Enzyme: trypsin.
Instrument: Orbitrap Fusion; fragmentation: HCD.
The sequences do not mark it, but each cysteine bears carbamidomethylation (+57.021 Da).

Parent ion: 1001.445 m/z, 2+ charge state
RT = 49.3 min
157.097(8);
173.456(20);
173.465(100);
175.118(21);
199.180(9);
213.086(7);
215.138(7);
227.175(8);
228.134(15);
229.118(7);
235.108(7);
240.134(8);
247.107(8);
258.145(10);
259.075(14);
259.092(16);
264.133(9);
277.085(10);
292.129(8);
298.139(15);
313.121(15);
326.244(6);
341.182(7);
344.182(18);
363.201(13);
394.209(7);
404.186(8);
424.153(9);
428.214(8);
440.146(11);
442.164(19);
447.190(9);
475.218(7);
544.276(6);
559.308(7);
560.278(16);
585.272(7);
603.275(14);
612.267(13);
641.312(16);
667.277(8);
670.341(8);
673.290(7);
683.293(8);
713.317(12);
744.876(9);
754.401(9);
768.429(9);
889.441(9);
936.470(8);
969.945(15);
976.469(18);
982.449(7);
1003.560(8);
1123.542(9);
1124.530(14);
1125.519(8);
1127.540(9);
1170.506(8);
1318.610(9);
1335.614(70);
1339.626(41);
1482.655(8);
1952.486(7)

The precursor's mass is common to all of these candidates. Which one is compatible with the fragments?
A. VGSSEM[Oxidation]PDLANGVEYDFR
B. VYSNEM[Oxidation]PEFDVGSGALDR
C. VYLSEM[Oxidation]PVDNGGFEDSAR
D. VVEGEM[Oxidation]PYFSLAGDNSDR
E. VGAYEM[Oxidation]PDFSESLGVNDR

E
A count of matched b and y ions gives 2 for A, 2 for B, 1 for C, 2 for D and 11 for E.

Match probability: 99%
Explained peaks: 1335.614 y12; 175.118 y1; 976.469 y9; 560.278 y5; 228.134 b3; 603.275 b6-CH4SO; 440.146 internal YEM[Oxidation]; 258.145 internal SLG; 889.441 y8; 1123.542 y10; 447.190 internal PDFS; 292.129 internal GAY; 1482.655 y13; 667.277 b6; 404.186 y3; 240.134 internal SLG-H2O; 157.097 b2